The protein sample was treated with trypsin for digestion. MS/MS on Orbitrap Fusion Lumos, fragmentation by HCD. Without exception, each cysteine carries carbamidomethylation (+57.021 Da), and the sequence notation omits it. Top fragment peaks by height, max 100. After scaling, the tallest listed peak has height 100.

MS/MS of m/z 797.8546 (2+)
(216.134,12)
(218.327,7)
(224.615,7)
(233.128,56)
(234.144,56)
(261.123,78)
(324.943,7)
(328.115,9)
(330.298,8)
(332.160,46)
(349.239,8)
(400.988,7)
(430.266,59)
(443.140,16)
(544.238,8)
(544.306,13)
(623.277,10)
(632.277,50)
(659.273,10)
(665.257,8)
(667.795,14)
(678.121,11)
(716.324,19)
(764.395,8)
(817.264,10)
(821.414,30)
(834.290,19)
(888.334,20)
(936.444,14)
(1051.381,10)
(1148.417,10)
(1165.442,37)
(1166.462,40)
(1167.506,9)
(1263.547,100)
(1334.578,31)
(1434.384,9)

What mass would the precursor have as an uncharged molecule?
With 1.00728 as the proton mass, (m/z − 1.00728) × 2 = 1593.695 Da.

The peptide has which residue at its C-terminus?
Lysine, symbol K.

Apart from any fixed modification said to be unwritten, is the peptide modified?
No, none to report.

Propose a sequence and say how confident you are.
YPAPDDDGGYNPVSK
Match confidence: confident, 99%

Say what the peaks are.
216.134 is y2-H2O, 233.128 is a2, 234.144 is y2, 261.123 is b2, 328.115 is internal PDD, 332.160 is b3, 430.266 is y4, 443.140 is internal PDDD, 544.238 is b5, 544.306 is y5, 623.277 is y12-H2O^2, 632.277 is y12^2, 667.795 is y13^2, 716.324 is y14^2, 764.395 is y7, 821.414 is y8, 888.334 is b9, 936.444 is y9, 1148.417 is b11-NH3, 1165.442 is b11, 1263.547 is y12, 1334.578 is y13

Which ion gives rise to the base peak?
You are looking at y12 at m/z 1263.547, which corresponds to the last 12 residues (PDDDGGYNPVSK), charge 1+.

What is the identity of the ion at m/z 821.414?
m/z 821.414 is labelled y8, which refers to the last 8 residues (GGYNPVSK), charge 1+.

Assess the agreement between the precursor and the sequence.
Compared with the calculated m/z (797.8546), the error amounts to 0.0 ppm.

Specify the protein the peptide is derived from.
1,3-beta-glucanosyltransferase (CTHT_0035460, G0S6S8, Chaetomium thermophilum), residues 339 to 353.